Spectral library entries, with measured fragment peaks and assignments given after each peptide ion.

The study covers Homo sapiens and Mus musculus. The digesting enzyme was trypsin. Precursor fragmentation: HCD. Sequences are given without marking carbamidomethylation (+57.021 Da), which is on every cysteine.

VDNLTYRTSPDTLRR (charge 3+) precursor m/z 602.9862
110.071 92
112.087 81 immonium R-NH3
115.086 50
120.081 85
129.102 327
130.087 108
131.081 251
136.075 252 immonium Y
141.102 72
147.113 234
159.076 139
169.097 185
175.119 497 y1
185.165 70
187.107 170 a2
200.139 91
215.103 236 b2
230.077 55 internal DN
235.144 61
240.134 73
251.166 74
258.144 220
267.149 58
273.179 968 y4++
276.155 395
299.138 247
327.134 236
329.143 208 b3
379.219 129 y6++
439.221 142
456.176 64
471.770 231
473.267 70
474.287 63
493.605 51 y12+++
525.945 60
526.272 47
531.621 999 y13+++
545.355 67 y4
568.283 68
569.962 113 y14+++
572.812 61
573.621 100
585.276 44
588.310 81
588.644 109
593.298 47
593.789 46
594.299 88
596.982 198 prec-H2O+++
597.315 344 prec-NH3+++
615.809 52
624.329 97 y10-NH3++
632.837 71 y10++
661.353 60
674.353 47 y11-H2O++
674.851 304 y11-NH3++
677.316 63
683.367 319 y11++
709.882 61
710.365 64
718.884 70
719.367 53
730.895 44 y12-H2O++
731.395 103 y12-NH3++
739.903 146 y12++
757.428 58 y6
766.908 63
767.377 57
768.356 49
775.920 45
776.386 107
778.357 105
787.925 65 y13-H2O++
788.419 260 y13-NH3++
796.927 295 y13++
802.908 47
807.386 63
816.918 114 b14++
817.433 104
823.894 46
824.407 103
824.891 107
825.912 155
836.926 67
837.417 130
845.456 135
845.929 493 y14-NH3++
851.419 50
851.909 48
854.442 510 y14++
910.425 70
925.420 245
942.536 79
991.508 75
1038.507 106
1048.504 93
1050.516 62 b9
1163.527 51
1262.596 290 b11
Assignment confidence: high

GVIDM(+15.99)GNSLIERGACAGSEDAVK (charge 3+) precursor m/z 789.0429
110.071 161
118.351 56
120.080 72
129.102 805 a2
130.086 138 y1-NH3
132.076 115
136.076 146
147.113 377 y1
157.097 223 b2
161.291 57
171.114 69 internal AV
175.119 132
182.046 81
199.180 247 internal LI-CO
201.123 66 internal SL
226.082 86
227.175 136 internal LI
228.134 77
229.119 112 internal ID
238.084 56
243.109 178
246.180 62 y2
258.147 67
263.070 86 internal DM(+15.99)
286.146 60
314.147 139
317.219 76 y3
357.179 69
377.206 69
385.208 74 b4
432.243 82 y4
599.319 51
606.281 51
632.306 58
639.642 93
640.416 83
660.812 72
666.313 64
675.310 146 y13++
678.329 116
681.308 60
683.350 77
698.335 50
699.643 54
705.354 79
715.678 66
716.333 61
731.847 177 y14++
737.346 121
760.377 87
767.360 100
770.352 67
777.371 95
779.879 108 y15-NH3++
782.364 92
783.018 78
819.390 149
831.908 288 y16++
888.935 192 y17++
889.426 190
897.440 80
908.925 125 y18-NH3++
917.442 999 y18++
918.430 274
931.426 73
936.400 96 y9
945.937 74
958.954 168 y19-CH4SO++
982.446 84 y19-NH3++
990.959 362 y19++
1005.478 145
1007.980 86
1016.478 443 y20-CH4SO++
1016.966 430
1039.965 104 y20-NH3++
1048.472 816 y20++
1053.454 86
1073.008 151
1105.012 263 y21++
1221.567 104
1222.560 120
1349.613 333 y13
Assignment confidence: high

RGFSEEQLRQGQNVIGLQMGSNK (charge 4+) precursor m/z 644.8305
110.071 170
120.081 41 immonium F
129.102 157 y1-H2O
130.065 22
130.086 28 y1-NH3
136.075 74
143.117 36 internal IG-CO
147.112 54 y1
159.092 49
170.060 22
171.112 45 internal IG
175.119 16
181.108 58
185.164 44
186.125 25
209.103 190
234.144 36
241.134 22
258.160 76
261.156 35 y2
272.172 39
286.154 43
299.172 25 internal GLQ
304.177 34
322.189 45
347.229 20
348.187 28 y3
353.663 20 b6++
377.162 18
405.210 91 y4
430.214 29 b11+++
435.270 31
448.228 17 b4
462.254 21
474.251 26 y9++
496.250 15
510.920 42 b13+++
528.937 20
536.249 131 y5
543.940 98 b14+++
548.356 18
552.284 50 b9++
577.274 68 b5
616.311 47 b10++
627.328 16
635.340 33
635.828 29
636.292 28
647.281 65 y6-NH3
653.340 40
655.335 36
664.307 84 y6
689.902 24
694.854 31
700.338 23 b12-NH3++
706.320 44 b6
708.852 310 b12++
717.368 15
721.357 19
740.344 40
748.363 57
748.866 66
751.875 116
757.355 53 b13-NH3++
765.874 999 b13++
777.394 64 y7
792.898 17
793.396 25
801.410 387
806.888 36 b14-NH3++
815.407 446 b14++
817.386 28 y8-NH3
829.904 20
834.411 495 y8
853.428 62
857.949 50
863.441 22 b15-NH3++
871.949 95 b15++
884.432 24
886.940 26
887.425 26
891.955 17
892.448 23
900.457 196 b16++
908.455 19
929.509 31
930.499 29
941.472 41
942.996 26
947.497 294 y9
951.445 16
957.001 35 b17++
966.515 72
1021.027 21 b18++
1037.469 47
1037.965 103
1054.557 17
1079.597 147
1094.009 19
1150.636 65
Assignment confidence: high

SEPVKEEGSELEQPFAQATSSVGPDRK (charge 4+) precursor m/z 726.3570
110.071 86
120.081 97 immonium F
126.056 76
129.066 45
129.102 157 y1-H2O
131.118 33
136.076 59
147.112 115 y1
154.049 53
155.081 36 internal GP
169.133 53 internal PV-CO
171.077 92
175.119 72
189.087 350 a2
197.129 60 internal PV
200.103 46 internal AQ
201.124 58
213.087 38 internal PD
215.139 50
217.082 259 b2
217.134 85 internal PF-CO
225.123 38
229.118 40
240.098 54 internal EQ-H2O
242.150 94
245.129 55 internal PF
258.108 41 internal EQ
303.215 62 y2
316.163 38 internal PFA
428.705 67 b8++
444.222 68 internal QPFA
487.588 110 y14+++
489.241 56
515.286 60 y4
524.269 41 b5-NH3
549.767 74
572.314 102 y5
573.304 122 y11++
573.796 37
579.292 43
583.310 35 internal PVKEE
608.814 73 y12++
613.799 61
640.334 48 internal PVKEEG
642.284 33
660.290 47
661.326 52
671.385 37 y6
682.347 98 y13++
686.844 33
697.337 36
699.833 36
704.350 33
709.331 60
716.349 73
717.335 111
721.865 100 prec-H2O++++
722.354 64 y14-NH3++
723.063 33
730.878 999 y14++
758.408 70 y7
773.360 44
776.356 63
777.372 33
785.904 133 y15-H2O++
786.396 275 y15-NH3++
794.908 112 y15++
838.414 51
839.380 36 b8-NH3
841.903 58
842.418 65
845.448 123 y8
850.412 71 y16-H2O++
850.936 46
856.407 143 b8
859.438 140 y16++
883.942 52
890.442 59
896.113 125 y25+++
907.436 59
915.963 57 y17++
916.451 57
946.493 142 y9
969.483 89
1017.538 179 y10
1018.515 39
1030.497 38
1054.468 43 b10-H2O
1072.477 125 b10
1080.541 34
1081.513 38
1098.537 94
1145.590 107 y11
1185.571 48 b11
1216.628 94 y12
1226.585 99
1245.619 33 y23++
1314.571 39
1442.670 44 b13
1460.752 71 y14
Assignment confidence: high